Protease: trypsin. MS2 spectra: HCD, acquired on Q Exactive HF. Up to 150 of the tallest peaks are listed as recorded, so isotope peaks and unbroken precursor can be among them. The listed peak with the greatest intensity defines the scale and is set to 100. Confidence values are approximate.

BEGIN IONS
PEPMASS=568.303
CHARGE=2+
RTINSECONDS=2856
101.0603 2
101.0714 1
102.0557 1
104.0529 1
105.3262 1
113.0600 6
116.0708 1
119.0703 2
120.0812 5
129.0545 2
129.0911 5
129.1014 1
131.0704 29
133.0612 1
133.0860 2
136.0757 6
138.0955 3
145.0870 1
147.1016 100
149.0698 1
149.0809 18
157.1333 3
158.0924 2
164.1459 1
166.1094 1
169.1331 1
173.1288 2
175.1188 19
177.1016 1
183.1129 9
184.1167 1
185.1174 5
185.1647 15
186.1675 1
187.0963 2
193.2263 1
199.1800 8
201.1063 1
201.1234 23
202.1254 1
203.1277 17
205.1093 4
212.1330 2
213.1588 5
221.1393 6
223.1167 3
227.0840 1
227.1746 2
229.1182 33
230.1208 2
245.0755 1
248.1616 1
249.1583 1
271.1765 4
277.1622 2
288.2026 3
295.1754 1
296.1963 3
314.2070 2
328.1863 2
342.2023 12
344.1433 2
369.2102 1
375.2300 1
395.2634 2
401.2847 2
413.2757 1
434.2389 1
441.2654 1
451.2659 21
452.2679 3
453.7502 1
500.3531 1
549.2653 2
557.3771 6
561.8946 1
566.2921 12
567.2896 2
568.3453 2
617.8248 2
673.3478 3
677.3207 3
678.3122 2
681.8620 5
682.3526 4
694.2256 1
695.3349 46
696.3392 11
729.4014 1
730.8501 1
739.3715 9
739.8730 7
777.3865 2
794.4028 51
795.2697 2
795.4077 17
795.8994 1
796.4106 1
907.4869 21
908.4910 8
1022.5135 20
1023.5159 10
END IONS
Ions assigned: [(175.1188, "y1"), (288.2026, "y2"), (451.2659, "y3"), (566.2921, "y4"), (695.3349, "y5"), (794.4028, "y6"), (907.4869, "y7"), (1022.5135, "y8"), (229.1182, "b2"), (342.2023, "b3"), (441.2654, "b4"), (158.0924, "y1-NH3"), (271.1765, "y2-NH3"), (434.2389, "y3-NH3"), (549.2653, "y4-NH3"), (677.3207, "y5-H2O"), (678.3122, "y5-NH3"), (201.1234, "a2"), (314.2070, "a3"), (413.2757, "a4"), (185.1647, "int(IV-CO)"), (213.1588, "int(IV)"), (245.0755, "int(ED)"), (328.1863, "int(DIV)"), (344.1433, "int(VED)"), (102.0557, "E immonium"), (136.0757, "Y immonium"), (186.1675, "int(IV-CO)+i"), (202.1254, "a2+i"), (230.1208, "b2+i"), (452.2679, "y3+i"), (696.3392, "y5+i"), (795.4077, "y6+i"), (796.4106, "y6+2i"), (908.4910, "y7+i"), (1023.5159, "y8+i")]
Best hit: LDIVEDYLR
Certainty: high, 99%
Share of listed intensity explained: 53%
Bond coverage: 8 of 8
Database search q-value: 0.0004
Measured neutral mass: 1134.591 Da